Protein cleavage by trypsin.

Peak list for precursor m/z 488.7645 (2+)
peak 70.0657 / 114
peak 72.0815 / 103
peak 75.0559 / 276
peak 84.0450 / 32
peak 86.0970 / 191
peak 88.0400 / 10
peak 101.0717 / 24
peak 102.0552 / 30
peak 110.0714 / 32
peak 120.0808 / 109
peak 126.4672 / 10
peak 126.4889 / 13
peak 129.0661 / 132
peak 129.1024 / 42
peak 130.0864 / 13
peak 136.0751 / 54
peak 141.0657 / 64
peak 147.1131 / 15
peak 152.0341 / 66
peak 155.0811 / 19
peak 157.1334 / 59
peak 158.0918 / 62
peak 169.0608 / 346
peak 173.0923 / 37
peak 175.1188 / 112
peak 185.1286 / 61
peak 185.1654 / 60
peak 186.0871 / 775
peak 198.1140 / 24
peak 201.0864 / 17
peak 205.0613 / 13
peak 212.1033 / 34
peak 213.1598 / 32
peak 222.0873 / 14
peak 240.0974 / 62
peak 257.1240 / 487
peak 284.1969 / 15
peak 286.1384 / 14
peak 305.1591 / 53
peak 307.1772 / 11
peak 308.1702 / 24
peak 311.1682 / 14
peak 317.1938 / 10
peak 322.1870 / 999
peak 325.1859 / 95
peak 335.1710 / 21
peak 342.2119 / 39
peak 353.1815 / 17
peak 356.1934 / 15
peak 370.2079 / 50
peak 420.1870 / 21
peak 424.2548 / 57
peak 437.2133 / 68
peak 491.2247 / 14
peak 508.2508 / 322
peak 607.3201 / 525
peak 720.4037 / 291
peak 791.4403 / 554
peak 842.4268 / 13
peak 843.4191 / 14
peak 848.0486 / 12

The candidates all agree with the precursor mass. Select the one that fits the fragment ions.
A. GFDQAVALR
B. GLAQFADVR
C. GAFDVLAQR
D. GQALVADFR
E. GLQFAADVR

D
The counts of b and y ions that match are 1 for A, 3 for B, 2 for C, 10 for D and 1 for E.

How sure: almost certain
Annotated peaks:
ion	m/z
y2	322.1870
b2	186.0871
y7	791.4403
y5	607.3201
b3	257.1240
b2-NH3	169.0608
y4	508.2508
y6	720.4037
Imm-L/I	86.0970
y1	175.1188
Imm-F	120.0808
Imm-V	72.0815
y3	437.2133
b3-NH3	240.0974
a2	158.0918
int. AL	185.1286
int. LV-CO	185.1654
int. AL-CO	157.1334
y2-NH3	305.1591
b4	370.2079
a4	342.2119
Imm-Q-NH3	84.0450
int. LV	213.1598
Imm-Q	101.0717
y3-NH3	420.1870
b4-NH3	353.1815
int. ALV	284.1969
int. VAD	286.1384
y4-NH3	491.2247
Imm-D	88.0400